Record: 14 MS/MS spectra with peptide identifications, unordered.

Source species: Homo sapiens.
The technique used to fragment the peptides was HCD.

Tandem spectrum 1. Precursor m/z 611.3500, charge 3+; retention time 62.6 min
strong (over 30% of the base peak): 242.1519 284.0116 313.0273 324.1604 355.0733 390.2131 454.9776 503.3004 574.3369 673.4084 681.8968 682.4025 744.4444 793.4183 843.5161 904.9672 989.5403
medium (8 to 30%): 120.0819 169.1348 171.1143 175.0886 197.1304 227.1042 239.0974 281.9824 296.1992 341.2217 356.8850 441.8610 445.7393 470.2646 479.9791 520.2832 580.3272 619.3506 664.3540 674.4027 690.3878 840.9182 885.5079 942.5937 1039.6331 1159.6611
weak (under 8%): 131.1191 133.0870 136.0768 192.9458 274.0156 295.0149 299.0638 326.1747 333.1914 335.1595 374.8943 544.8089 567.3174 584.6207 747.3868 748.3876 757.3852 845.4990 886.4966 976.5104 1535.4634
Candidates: {"LQVEPPEPVVAVALGASR": "confident, 99%"}
Bonds covered: 13 of 17; From protein: Mucosal addressin cell adhesion molecule 1 (MADCAM1, Q13477); Location: 26-43; Observed mass: 1831.028 Da
Interpreted peaks: 169.1348 -> int(PV-CO) | 171.1143 -> int(VA) | 197.1304 -> int(PV) | 227.1042 -> int(EP) | 242.1519 -> b2+ | 296.1992 -> int(PVV) | 324.1604 -> int(EPP) | 326.1747 -> int(VEP) | 333.1914 -> y3+ | 341.2217 -> b3+ | 390.2131 -> y4+ | 470.2646 -> b4+ | 503.3004 -> y5+ | 520.2832 -> int(PPEPV) | 567.3174 -> b5+ | 574.3369 -> y6+ | 619.3506 -> int(PPEPVV) | 673.4084 -> y7+ | 681.8968 -> y14++ | 682.4025 -> y14++ M+1 | 744.4444 -> y8+ | 793.4183 -> b7+ | 843.5161 -> y9+ | 942.5937 -> y10+ | 989.5403 -> b9+ | 1039.6331 -> y11+

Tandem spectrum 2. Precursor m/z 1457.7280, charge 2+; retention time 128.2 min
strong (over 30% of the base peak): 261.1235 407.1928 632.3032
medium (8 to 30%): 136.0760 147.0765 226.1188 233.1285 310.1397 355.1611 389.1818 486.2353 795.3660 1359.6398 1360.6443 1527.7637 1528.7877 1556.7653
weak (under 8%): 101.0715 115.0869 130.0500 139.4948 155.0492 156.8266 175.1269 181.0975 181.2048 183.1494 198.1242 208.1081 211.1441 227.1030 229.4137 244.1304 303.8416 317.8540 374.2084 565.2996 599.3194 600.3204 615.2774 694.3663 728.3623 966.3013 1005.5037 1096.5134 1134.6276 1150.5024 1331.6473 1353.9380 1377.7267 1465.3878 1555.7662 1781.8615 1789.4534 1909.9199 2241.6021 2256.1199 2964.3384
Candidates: {"IGRFGYGYGPYQPVPEQPLYPQPYQ": "fairly confident, 90%"}
Bonds covered: 10 of 24; From protein: Statherin (STATH, P02808); Location: 30-54; Observed mass: 2913.441 Da
Interpreted peaks: 101.0715 -> imm. Q | 130.0500 -> y1-NH3+ | 136.0760 -> imm. Y | 147.0765 -> y1+ | 183.1494 -> int(PL-CO) | 198.1242 -> int(QP-CO) | 211.1441 -> int(PL) | 226.1188 -> int(QP) | 227.1030 -> int(PE) | 233.1285 -> int(PY-CO) | 261.1235 -> int(PY) | 310.1397 -> y2+ | 355.1611 -> int(PEQ) | 374.2084 -> int(PLY) | 389.1818 -> y3-H2O+ | 407.1928 -> y3+ | 486.2353 -> int(PYQP) | 565.2996 -> int(PEQPL) | 599.3194 -> int(PLYPQ) | 615.2774 -> y5-NH3+ | 632.3032 -> y5+ | 694.3663 -> b6+ | 728.3623 -> int(PEQPLY) | 795.3660 -> y6+ | 1005.5037 -> y8+ | 1331.6473 -> a12+ | 1359.6398 -> b12+ | 1360.6443 -> b12+ M+1 | 1527.7637 -> a14+ | 1555.7662 -> b14+ | 1781.8615 -> b16+ | 1909.9199 -> b17+

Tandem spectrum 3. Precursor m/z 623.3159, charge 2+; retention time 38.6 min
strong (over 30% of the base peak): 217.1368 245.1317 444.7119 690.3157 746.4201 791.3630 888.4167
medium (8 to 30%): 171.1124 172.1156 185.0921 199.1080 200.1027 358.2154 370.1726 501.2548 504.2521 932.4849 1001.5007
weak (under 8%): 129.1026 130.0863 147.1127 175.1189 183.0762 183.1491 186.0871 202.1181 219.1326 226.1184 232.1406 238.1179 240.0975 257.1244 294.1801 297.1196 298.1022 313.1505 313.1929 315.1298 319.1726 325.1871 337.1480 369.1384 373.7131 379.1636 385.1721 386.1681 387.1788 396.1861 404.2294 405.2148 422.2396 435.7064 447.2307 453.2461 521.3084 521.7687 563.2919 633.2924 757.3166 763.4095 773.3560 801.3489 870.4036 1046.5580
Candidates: {"MLLPTGEGQSGR": "confident, 99%"}
Bonds covered: 10 of 11; From protein: Methyl-CpG-binding domain protein 5 (MBD5, Q9P267); Location: 630-641; Observed mass: 1244.617 Da
Interpreted peaks: 171.1124 -> int(PT-CO) | 175.1189 -> y1+ | 186.0871 -> int(GQ) | 199.1080 -> int(PT) | 217.1368 -> a2+ | 232.1406 -> y2+ | 245.1317 -> b2+ | 297.1196 -> int(EGQ-H2O) | 315.1298 -> int(EGQ) | 319.1726 -> y3+ | 337.1480 -> y7-NH3++ | 358.2154 -> b3+ | 385.1721 -> int(PTGE) | 387.1788 -> y8-H2O++ | 396.1861 -> y8++ | 435.7064 -> y9-H2O++ | 444.7119 -> y9++ | 447.2307 -> y4+ | 501.2548 -> y10++ | 504.2521 -> y5+ | 633.2924 -> y6+ | 690.3157 -> y7+ | 773.3560 -> y8-H2O+ | 791.3630 -> y8+ | 870.4036 -> y9-H2O+ | 888.4167 -> y9+ | 1001.5007 -> y10+

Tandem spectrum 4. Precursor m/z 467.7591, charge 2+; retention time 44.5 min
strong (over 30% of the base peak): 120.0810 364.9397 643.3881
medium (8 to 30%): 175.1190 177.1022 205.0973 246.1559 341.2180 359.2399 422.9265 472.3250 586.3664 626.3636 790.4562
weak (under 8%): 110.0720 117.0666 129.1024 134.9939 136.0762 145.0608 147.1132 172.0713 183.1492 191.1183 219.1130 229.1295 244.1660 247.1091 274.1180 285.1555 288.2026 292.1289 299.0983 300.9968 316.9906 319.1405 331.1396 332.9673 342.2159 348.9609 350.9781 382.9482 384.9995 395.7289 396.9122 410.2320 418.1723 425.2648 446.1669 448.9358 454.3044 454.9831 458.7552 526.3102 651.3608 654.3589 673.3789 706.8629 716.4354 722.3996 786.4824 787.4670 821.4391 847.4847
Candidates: {"SGFGNLLAR": "confident, 99%"}
Bonds covered: 8 of 8; From protein: 17-beta-hydroxysteroid dehydrogenase type 6 (HSD17B6, O14756); Location: 39-47; Observed mass: 933.504 Da
Interpreted peaks: 117.0666 -> a2+ | 120.0810 -> imm. F | 145.0608 -> b2+ | 172.0713 -> int(GN) | 175.1190 -> y1+ | 177.1022 -> int(GF-CO) | 205.0973 -> int(GF) | 229.1295 -> y2-NH3+ | 246.1559 -> y2+ | 274.1180 -> b3-H2O+ | 285.1555 -> int(GNL) | 292.1289 -> b3+ | 319.1405 -> int(FGN) | 331.1396 -> b4-H2O+ | 341.2180 -> int(NLL) | 342.2159 -> y3-NH3+ | 359.2399 -> y3+ | 395.7289 -> y7++ | 446.1669 -> b5-NH3+ | 458.7552 -> precursor-H2O++ | 472.3250 -> y4+ | 586.3664 -> y5+ | 626.3636 -> y6-NH3+ | 643.3881 -> y6+ | 790.4562 -> y7+ | 847.4847 -> y8+

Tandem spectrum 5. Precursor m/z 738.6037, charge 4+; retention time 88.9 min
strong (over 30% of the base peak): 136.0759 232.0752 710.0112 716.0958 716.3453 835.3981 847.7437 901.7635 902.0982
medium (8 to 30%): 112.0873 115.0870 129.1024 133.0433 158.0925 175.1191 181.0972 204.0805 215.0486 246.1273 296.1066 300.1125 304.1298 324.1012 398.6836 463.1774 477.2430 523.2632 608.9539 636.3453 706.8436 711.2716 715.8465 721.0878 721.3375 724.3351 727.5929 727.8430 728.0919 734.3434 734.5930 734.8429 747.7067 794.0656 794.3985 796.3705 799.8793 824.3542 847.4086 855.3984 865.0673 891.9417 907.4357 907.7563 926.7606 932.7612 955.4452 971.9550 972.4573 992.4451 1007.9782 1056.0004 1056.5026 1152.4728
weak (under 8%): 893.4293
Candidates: {"AC(+57.02)YC(+57.02)RIPAC(+57.02)IAGERRYGTC(+57.02)IYQGR": "fairly confident, 90%"}
Bonds covered: 10 of 23; From protein: Neutrophil defensin 1 (DEFA1, P59665); Location: 65-88; Observed mass: 2950.386 Da
Interpreted peaks: 112.0873 -> imm. R-NH3 | 133.0433 -> imm. C(cam) | 136.0759 -> imm. Y | 158.0925 -> y1-NH3+ | 175.1191 -> y1+ | 204.0805 -> a2+ | 232.0752 -> b2+ | 477.2430 -> y11+++ | 523.2632 -> y4+ | 636.3453 -> y5+ | 706.8436 -> y11-NH3++ | 710.0112 -> y18+++ | 711.2716 -> b5+ | 734.3434 -> precursor-NH3++++ | 734.5930 -> precursor-NH3++++ M+1 | 734.8429 -> precursor-NH3++++ M+2 | 747.7067 -> y19+++ | 796.3705 -> y6+ | 799.8793 -> y13-NH3++ | 824.3542 -> b6+ | 835.3981 -> y14-NH3++ | 891.9417 -> y15-NH3++ | 907.4357 -> y22+++ | 971.9550 -> y16-NH3++ | 972.4573 -> y16-NH3++ M+1 | 992.4451 -> b8+ | 1056.0004 -> y18-NH3++ | 1056.5026 -> y18-NH3++ M+1 | 1152.4728 -> b9+

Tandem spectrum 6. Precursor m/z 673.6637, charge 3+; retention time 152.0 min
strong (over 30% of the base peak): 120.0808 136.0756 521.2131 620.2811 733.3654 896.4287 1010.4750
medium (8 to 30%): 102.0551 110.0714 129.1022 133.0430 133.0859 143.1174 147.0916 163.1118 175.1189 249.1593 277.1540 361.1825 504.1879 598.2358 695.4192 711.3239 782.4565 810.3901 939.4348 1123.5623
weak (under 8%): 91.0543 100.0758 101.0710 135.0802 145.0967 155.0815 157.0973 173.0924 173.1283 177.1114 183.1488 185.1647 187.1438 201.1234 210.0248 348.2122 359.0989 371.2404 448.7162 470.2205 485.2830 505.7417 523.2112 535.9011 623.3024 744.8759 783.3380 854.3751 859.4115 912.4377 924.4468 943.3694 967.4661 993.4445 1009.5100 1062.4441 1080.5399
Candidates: {"(+43.01)-LC(+57.02)GSHLVEALYLVC(+57.02)GER": "confident, 99%"}
Bonds covered: 12 of 16; Observed mass: 2017.969 Da
Interpreted peaks: 102.0551 -> imm. E | 110.0714 -> imm. H | 129.1022 -> a1+ | 133.0430 -> imm. C(cam) | 136.0756 -> imm. Y | 157.0973 -> b1+ | 175.1189 -> y1+ | 249.1593 -> int(LY-CO) | 277.1540 -> int(LY) | 361.1825 -> y3+ | 448.7162 -> y7++ | 470.2205 -> b8++ | 504.1879 -> y4-NH3+ | 505.7417 -> b9++ | 521.2131 -> y4+ | 598.2358 -> b5+ | 620.2811 -> y5+ | 711.3239 -> b6+ | 733.3654 -> y6+ | 810.3901 -> b7+ | 896.4287 -> y7+ | 939.4348 -> b8+ | 1009.5100 -> y8+ | 1010.4750 -> b9+ | 1080.5399 -> y9+ | 1123.5623 -> b10+

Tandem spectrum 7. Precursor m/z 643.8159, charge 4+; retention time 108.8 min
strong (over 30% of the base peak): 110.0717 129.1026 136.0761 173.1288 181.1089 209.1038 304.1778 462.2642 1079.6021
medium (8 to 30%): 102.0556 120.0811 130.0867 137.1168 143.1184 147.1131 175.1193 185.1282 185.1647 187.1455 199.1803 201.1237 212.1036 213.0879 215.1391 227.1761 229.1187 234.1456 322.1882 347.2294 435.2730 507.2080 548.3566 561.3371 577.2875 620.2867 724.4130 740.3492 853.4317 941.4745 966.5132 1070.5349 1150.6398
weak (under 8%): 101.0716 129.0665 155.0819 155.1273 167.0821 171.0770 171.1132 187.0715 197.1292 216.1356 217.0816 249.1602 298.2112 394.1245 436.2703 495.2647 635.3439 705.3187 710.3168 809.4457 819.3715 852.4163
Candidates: {"SMGEYFRDNGKHALIIYDDLSK": "fairly confident, 90%"}
Bonds covered: 9 of 21; From protein: ATP synthase F(1) complex subunit alpha, mitochondrial (ATP5F1A, P25705); Location: 295-316; Observed mass: 2571.234 Da
Interpreted peaks: 102.0556 -> imm. E | 110.0717 -> imm. H | 120.0811 -> imm. F | 129.1026 -> y1-H2O+ | 130.0867 -> y1-NH3+ | 136.0761 -> imm. Y | 147.1131 -> y1+ | 216.1356 -> y2-H2O+ | 234.1456 -> y2+ | 298.2112 -> int(ALI) | 322.1882 -> int(HAL) | 347.2294 -> y3+ | 394.1245 -> int(YDD) | 435.2730 -> int(HALI) | 507.2080 -> int(IYDD) | 577.2875 -> y5+ | 635.3439 -> y11-H2O++ | 740.3492 -> y6+ | 853.4317 -> y7+ | 966.5132 -> y8+ | 1079.6021 -> y9+ | 1150.6398 -> y10+

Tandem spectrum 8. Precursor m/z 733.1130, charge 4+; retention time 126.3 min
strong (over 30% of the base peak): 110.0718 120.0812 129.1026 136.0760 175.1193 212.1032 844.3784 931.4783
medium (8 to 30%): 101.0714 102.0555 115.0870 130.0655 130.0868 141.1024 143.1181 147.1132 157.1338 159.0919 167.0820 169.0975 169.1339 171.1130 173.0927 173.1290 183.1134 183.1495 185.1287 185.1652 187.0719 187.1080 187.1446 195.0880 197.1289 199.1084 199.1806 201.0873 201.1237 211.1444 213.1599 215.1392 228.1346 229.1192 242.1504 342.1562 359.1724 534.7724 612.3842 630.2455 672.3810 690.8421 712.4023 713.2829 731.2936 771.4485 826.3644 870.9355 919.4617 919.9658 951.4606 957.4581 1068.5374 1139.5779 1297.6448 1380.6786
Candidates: {"GHFC(+57.02)GATLIAPNFVM(+15.99)SAAHC(+57.02)VANVNVR": "confident, 99%"}
Bonds covered: 14 of 26; From protein: Neutrophil elastase (ELANE, P08246); Location: 52-78; Observed mass: 2928.423 Da
Interpreted peaks: 110.0718 -> imm. H | 120.0812 -> imm. F | 175.1193 -> y1+ | 195.0880 -> b2+ | 342.1562 -> b3+ | 359.1724 -> int(PNF) | 534.7724 -> y9++ | 630.2455 -> b6+ | 672.3810 -> y6+ | 713.2829 -> b7-H2O+ | 731.2936 -> b7+ | 771.4485 -> y7+ | 826.3644 -> b8-H2O+ | 844.3784 -> b8+ | 919.4617 -> y17-CH4SO++ | 919.9658 -> y17-CH4SO++ M+1 | 931.4783 -> y8+ | 951.4606 -> y17++ | 957.4581 -> b9+ | 1068.5374 -> y9+ | 1139.5779 -> y10+ | 1297.6448 -> y12+ | 1380.6786 -> y13-CH4SO+

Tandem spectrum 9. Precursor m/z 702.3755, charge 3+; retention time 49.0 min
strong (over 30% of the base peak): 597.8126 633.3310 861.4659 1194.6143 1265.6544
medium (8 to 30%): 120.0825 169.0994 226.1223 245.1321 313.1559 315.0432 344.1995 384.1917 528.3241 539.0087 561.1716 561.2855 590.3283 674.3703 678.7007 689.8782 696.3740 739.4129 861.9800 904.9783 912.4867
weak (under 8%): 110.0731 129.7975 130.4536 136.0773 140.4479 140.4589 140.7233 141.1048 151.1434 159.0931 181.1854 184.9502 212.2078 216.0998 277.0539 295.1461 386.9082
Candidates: {"APQSPFVLAPNATHLEWAR": "confident, 99%"}
Bonds covered: 11 of 18; From protein: Alpha-1,6-mannosylglycoprotein 6-beta-N-acetylglucosaminyltransferase B (MGAT5B, Q3V5L5); Location: 656-674; Observed mass: 2104.105 Da
Interpreted peaks: 110.0731 -> imm. H | 120.0825 -> imm. F | 141.1048 -> a2+ | 159.0931 -> imm. W | 169.0994 -> b2+ | 216.0998 -> int(QS) | 226.1223 -> int(PQ) | 245.1321 -> int(PF) | 295.1461 -> int(PQS-H2O) | 313.1559 -> int(PQS) | 344.1995 -> int(PFV) | 384.1917 -> b4+ | 528.3241 -> int(PFVLA) | 561.2855 -> y4+ | 597.8126 -> y10++ | 633.3310 -> y11++ | 674.3703 -> y5+ | 678.7007 -> y18+++ | 689.8782 -> y12++ | 696.3740 -> precursor-H2O+++ | 739.4129 -> y13++ | 861.4659 -> y15++ | 904.9783 -> y16++ | 912.4867 -> y7+ | 1194.6143 -> y10+ | 1265.6544 -> y11+

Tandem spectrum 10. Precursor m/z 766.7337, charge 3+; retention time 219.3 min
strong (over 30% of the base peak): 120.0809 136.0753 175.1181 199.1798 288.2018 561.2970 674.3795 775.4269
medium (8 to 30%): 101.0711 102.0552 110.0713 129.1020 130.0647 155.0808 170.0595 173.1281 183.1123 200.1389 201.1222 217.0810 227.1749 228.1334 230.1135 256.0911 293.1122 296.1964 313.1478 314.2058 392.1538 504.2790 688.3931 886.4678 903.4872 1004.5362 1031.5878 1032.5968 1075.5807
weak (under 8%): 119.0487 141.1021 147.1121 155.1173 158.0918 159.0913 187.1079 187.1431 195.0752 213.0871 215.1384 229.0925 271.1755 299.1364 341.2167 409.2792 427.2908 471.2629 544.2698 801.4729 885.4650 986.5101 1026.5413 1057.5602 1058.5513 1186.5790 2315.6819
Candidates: {"LLSLLNNYYEATQTIGSEIR": "confident, 99%"}
Bonds covered: 12 of 19; From protein: Apolipoprotein L3 (APOL3, O95236); Location: 277-296; Observed mass: 2297.179 Da
Interpreted peaks: 101.0711 -> imm. Q | 102.0552 -> imm. E | 136.0753 -> imm. Y | 158.0918 -> y1-NH3+ | 173.1281 -> int(LS-CO) | 175.1181 -> y1+ | 183.1123 -> int(LS-H2O) | 187.1431 -> int(TI-CO) | 199.1798 -> a2+ | 200.1389 -> int(LN-CO) | 201.1222 -> int(LS) | 215.1384 -> int(TI) | 217.0810 -> int(SE) | 227.1749 -> b2+ | 228.1334 -> int(LN) | 229.0925 -> int(NN) | 230.1135 -> int(TQ) | 271.1755 -> y2-NH3+ | 288.2018 -> y2+ | 293.1122 -> int(YE) | 296.1964 -> b3-H2O+ | 314.2058 -> b3+ | 341.2167 -> int(LLN) | 392.1538 -> int(NNY) | 409.2792 -> b4-H2O+ | 427.2908 -> b4+ | 504.2790 -> y4+ | 544.2698 -> y5-NH3+ | 561.2970 -> y5+ | 674.3795 -> y6+ | 775.4269 -> y7+ | 885.4650 -> y8-H2O+ | 886.4678 -> y8-NH3+ | 903.4872 -> y8+ | 1004.5362 -> y9+ | 1057.5602 -> y10-H2O+ | 1058.5513 -> y10-NH3+ | 1075.5807 -> y10+

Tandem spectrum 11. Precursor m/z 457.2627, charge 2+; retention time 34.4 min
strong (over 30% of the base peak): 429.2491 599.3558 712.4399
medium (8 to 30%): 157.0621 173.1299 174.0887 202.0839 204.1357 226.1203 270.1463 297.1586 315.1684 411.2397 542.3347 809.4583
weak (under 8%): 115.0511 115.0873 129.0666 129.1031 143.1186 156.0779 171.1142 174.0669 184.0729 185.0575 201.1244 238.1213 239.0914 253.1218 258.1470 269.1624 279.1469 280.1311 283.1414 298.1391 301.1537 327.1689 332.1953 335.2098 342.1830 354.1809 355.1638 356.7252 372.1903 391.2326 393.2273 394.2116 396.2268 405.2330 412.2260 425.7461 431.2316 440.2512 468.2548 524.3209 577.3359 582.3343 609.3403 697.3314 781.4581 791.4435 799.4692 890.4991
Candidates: {"NSLGLPQGK": "confident, 99%"}
Bonds covered: 7 of 8; From protein: Transcription factor IIIB 50 kDa subunit (BRF2, Q9HAW0); Location: 341-349; Observed mass: 912.511 Da
Interpreted peaks: 129.1031 -> y1-H2O+ | 143.1186 -> int(LG-CO) | 171.1142 -> int(LG) | 173.1299 -> int(SL-CO) | 174.0887 -> a2+ | 184.0729 -> b2-H2O+ | 185.0575 -> b2-NH3+ | 201.1244 -> int(SL) | 202.0839 -> b2+ | 204.1357 -> y2+ | 226.1203 -> int(PQ) | 258.1470 -> int(SLG) | 283.1414 -> int(PQG) | 297.1586 -> b3-H2O+ | 298.1391 -> b3-NH3+ | 315.1684 -> b3+ | 332.1953 -> y3+ | 354.1809 -> b4-H2O+ | 355.1638 -> b4-NH3+ | 356.7252 -> y7++ | 372.1903 -> b4+ | 391.2326 -> y8-H2O++ | 396.2268 -> int(GLPQ) | 411.2397 -> y4-H2O+ | 412.2260 -> y4-NH3+ | 429.2491 -> y4+ | 542.3347 -> y5+ | 582.3343 -> b6+ | 599.3558 -> y6+ | 712.4399 -> y7+ | 781.4581 -> y8-H2O+ | 799.4692 -> y8+

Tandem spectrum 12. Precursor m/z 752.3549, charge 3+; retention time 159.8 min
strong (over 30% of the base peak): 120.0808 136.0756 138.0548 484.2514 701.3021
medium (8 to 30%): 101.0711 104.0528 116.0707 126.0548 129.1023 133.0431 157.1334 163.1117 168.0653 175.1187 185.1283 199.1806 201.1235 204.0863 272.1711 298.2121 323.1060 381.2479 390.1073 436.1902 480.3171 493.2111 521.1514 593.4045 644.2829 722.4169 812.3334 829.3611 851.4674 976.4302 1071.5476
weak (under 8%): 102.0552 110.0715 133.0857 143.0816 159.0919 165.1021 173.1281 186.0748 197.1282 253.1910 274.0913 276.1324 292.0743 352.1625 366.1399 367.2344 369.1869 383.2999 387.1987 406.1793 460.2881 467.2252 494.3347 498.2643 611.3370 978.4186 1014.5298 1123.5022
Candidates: {"LALITVMC(+57.02)NDFFQGC(+57.02)PDRP via the M+1 peak": "fairly confident, 90%"}
Bonds covered: 11 of 18; From protein: Protein S100-A2 (S100A2, P29034); Location: 80-98; Observed mass: 2254.043 Da (M+1 peak)
Interpreted peaks: 101.0711 -> imm. Q | 104.0528 -> imm. M | 116.0707 -> y1+ | 120.0808 -> imm. F | 133.0431 -> imm. C(cam) | 157.1334 -> a2+ | 173.1281 -> int(TV-CO) | 185.1283 -> b2+ | 201.1235 -> int(TV) | 272.1711 -> y2+ | 276.1324 -> int(FQ) | 298.2121 -> b3+ | 369.1869 -> y3-H2O+ | 387.1987 -> y3+ | 390.1073 -> int(C(+57.02)ND) | 406.1793 -> y7-H2O++ | 467.2252 -> y4-NH3+ | 484.2514 -> y4+ | 494.3347 -> b5-H2O+ | 521.1514 -> int(MC(+57.02)ND) | 593.4045 -> b6-H2O+ | 644.2829 -> y5+ | 701.3021 -> y6+ | 812.3334 -> y7-NH3+ | 829.3611 -> y7+ | 976.4302 -> y8+ | 1123.5022 -> y9+

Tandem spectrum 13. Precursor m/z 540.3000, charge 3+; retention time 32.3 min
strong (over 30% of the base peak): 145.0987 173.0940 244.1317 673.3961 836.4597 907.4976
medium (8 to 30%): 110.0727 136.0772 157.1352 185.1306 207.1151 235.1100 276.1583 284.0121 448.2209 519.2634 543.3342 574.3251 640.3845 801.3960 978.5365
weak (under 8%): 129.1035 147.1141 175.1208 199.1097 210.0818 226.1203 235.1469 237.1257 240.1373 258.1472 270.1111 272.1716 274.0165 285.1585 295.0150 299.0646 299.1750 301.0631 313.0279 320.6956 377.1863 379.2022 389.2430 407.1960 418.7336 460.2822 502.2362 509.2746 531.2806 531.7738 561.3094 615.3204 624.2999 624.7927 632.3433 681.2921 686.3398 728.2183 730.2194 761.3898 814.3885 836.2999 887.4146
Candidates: {"(+42.01)-LDLRTAAYVNAIEK": "confident, 99%"}
Bonds covered: 9 of 13; Observed mass: 1617.878 Da
Interpreted peaks: 129.1035 -> y1-H2O+ | 136.0772 -> imm. Y | 145.0987 -> int(TA-CO) | 147.1141 -> y1+ | 157.1352 -> int(AI-CO) | 173.0940 -> int(TA) | 185.1306 -> int(AI) | 207.1151 -> int(AY-CO) | 226.1203 -> int(TAA-H2O) | 235.1100 -> int(AY) | 244.1317 -> int(TAA) | 258.1472 -> y2-H2O+ | 276.1583 -> y2+ | 285.1585 -> int(VNA) | 299.1750 -> int(NAI) | 377.1863 -> int(YVN) | 389.2430 -> y3+ | 407.1960 -> int(TAAY) | 418.7336 -> y7++ | 448.2209 -> int(AYVN) | 460.2822 -> y4+ | 574.3251 -> y5+ | 673.3961 -> y6+ | 836.4597 -> y7+ | 907.4976 -> y8+ | 978.5365 -> y9+

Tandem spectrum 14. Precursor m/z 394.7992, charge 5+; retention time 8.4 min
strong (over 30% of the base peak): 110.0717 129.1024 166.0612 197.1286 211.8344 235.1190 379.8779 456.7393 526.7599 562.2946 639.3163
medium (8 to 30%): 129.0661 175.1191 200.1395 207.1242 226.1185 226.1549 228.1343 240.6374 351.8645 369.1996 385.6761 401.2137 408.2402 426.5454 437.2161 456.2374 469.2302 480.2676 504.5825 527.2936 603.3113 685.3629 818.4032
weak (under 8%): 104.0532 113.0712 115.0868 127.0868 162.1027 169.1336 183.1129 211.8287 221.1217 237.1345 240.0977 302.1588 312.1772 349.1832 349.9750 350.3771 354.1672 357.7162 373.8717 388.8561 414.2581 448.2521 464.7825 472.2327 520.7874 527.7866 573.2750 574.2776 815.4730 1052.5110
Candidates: {"(-17.03)-QIPHPHPQPHSQPHGHR": "confident, 99%"}
Bonds covered: 10 of 16; From protein: Pleckstrin homology-like domain family A member 1 (PHLDA1, Q8WV24); Location: 376-392; Observed mass: 1968.960 Da
Interpreted peaks: 110.0717 -> imm. H | 175.1191 -> y1+ | 197.1286 -> a2+ | 302.1588 -> y5++ | 312.1772 -> y2+ | 349.9750 -> y15^5 | 369.1996 -> y3+ | 426.5454 -> y11+++ | 469.2302 -> y8-H2O++ | 472.2327 -> y12+++ | 504.5825 -> y13+++ | 526.7599 -> y9++ | 603.3113 -> y5+ | 639.3163 -> y11++ | 818.4032 -> y7+ | 1052.5110 -> y9+